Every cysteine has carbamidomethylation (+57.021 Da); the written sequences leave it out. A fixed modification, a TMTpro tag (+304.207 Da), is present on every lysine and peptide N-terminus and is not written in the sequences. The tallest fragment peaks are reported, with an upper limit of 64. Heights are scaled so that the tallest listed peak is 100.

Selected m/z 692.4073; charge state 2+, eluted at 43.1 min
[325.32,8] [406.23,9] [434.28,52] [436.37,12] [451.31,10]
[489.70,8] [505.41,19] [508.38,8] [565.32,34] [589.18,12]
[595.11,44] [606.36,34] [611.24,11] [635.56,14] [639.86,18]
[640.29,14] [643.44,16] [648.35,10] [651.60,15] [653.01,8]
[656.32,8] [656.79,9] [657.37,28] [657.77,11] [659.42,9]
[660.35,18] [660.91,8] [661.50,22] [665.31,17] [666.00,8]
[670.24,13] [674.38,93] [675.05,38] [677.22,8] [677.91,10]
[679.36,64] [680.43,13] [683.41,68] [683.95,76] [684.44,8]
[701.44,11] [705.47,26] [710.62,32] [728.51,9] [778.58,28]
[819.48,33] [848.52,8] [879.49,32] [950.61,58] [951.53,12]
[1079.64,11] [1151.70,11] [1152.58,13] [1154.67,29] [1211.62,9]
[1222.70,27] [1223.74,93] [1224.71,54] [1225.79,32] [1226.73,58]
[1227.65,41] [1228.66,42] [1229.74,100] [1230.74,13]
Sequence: EATVNGGK
Assignment confidence: high
Elemental formula: C47[13C]14H104N12[15N]4O19 | Bond coverage: 7 of 7 | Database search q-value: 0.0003 | Protein match: Putative arginine/ornithine binding protein (KY5_5402c, A0A291QF40) | Position in protein: 311-318 | Organism: Streptomyces formicae | Observed mass: 1382.800 Da
Peaks accounted for:
- a1, 406.23
- b1, 434.28
- y1, 451.31
- b2, 505.41
- y2, 508.38
- y3, 565.32
- b3, 606.36
- y4, 679.36
- y4 isotope, 680.43
- p-H2O++, 683.41
- b4, 705.47
- y5, 778.58
- b5, 819.48
- a6, 848.52
- y6, 879.49
- y7, 950.61
- y7 isotope, 951.53

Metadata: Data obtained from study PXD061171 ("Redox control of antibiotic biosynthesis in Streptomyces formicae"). Species: Streptomyces formicae. Sample details: material: whole-cell biomass; medium: SFM agar; time: 5 days growth. Digestion of the proteins employed trypsin. The fragmentation method was CID, and the measurements were made on Orbitrap Eclipse. Fragment m/z values are accurate only to about 0.5.